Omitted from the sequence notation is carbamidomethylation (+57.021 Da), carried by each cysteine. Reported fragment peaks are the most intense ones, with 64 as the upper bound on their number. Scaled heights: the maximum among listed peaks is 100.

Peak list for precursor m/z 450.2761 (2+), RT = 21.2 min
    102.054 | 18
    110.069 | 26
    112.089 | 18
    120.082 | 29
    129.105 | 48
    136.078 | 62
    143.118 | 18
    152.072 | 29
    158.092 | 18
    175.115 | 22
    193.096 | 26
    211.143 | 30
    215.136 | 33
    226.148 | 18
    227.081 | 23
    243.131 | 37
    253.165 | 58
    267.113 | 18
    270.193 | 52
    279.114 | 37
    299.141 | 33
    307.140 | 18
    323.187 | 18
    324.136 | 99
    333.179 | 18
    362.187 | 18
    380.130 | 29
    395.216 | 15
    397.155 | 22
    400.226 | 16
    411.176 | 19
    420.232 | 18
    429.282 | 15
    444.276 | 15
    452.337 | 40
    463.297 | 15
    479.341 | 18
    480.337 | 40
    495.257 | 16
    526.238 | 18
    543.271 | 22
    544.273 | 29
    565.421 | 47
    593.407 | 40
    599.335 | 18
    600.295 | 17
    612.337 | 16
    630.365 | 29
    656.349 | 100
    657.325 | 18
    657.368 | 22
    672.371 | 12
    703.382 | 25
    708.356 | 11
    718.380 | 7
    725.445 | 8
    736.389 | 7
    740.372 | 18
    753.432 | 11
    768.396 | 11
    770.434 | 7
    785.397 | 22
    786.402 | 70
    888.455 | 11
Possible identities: {"IRPLLCK": "probable, 85%"}
Modifications: only the fixed ones | Elemental formula: C40H74N12O9S | Error: -5.1 ppm | Share of listed intensity explained: 22% | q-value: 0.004 | Source protein: Kinesin-like protein KIF27 (Kif27, Q7M6Z4) | Position in protein: 12-18 | Taxon: Mus musculus
Assignments: 307.140 is y2; 420.232 is y3; 630.365 is y5; 270.193 is b2; 480.337 is b4; 593.407 is b5; 753.432 is b6; 253.165 is b2-NH3; 463.297 is b4-NH3; 452.337 is a4; 565.421 is a5; 725.445 is a6

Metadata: The sample was taken from Mus musculus. Testis lysates immunoprecipitated with anti-GFP mAb magnetic beads; SDS elution, TCA precipitation, reduction/alkylation, trypsin digestion; nanoLC C18 90 min gradient on TripleTOF 5600, IDA mode. Proteolysis: trypsin. Acquired on TripleTOF 5600.